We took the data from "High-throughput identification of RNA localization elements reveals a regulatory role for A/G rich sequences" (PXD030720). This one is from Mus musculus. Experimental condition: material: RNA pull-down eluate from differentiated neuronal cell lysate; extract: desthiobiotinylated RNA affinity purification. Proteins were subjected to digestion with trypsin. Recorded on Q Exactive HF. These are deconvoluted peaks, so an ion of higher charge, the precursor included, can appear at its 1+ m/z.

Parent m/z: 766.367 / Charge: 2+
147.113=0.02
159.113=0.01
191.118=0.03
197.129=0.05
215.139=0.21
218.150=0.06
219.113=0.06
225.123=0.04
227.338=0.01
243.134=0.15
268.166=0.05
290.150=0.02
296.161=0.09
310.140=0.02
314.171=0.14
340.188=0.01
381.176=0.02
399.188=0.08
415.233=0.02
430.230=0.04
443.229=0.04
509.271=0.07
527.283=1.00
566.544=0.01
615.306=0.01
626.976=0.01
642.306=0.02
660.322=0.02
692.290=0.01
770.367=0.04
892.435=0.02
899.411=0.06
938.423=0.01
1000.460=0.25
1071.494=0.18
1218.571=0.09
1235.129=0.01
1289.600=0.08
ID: ELAFATEQDPPDAK
Estimated confidence: 0.99
PTMs: none | Molecular formula: C67H102N16O25 | Share of listed intensity explained: 89% | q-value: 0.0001 | Neutral mass: 1530.719 Da | Order taken from the database: E1-L2, P11-D12
Assigned peaks: 527.283 is y5, 1000.460 is y9, 215.139 is a2, 1071.494 is y10, 243.134 is b2, 314.171 is b3, 296.161 is b3-H2O, 1218.571 is y11, 1289.600 is y12, 509.271 is y5-H2O, 218.150 is y2, 219.113 is internal AF, 899.411 is y8, 770.367 is y7, 225.123 is b2-H2O, 443.229 is b4-H2O, 430.230 is y4, 191.118 is internal AF-CO, 290.150 is internal AFA, 381.176 is internal PPDA, 147.113 is y1, 642.306 is y6, 310.140 is internal DPP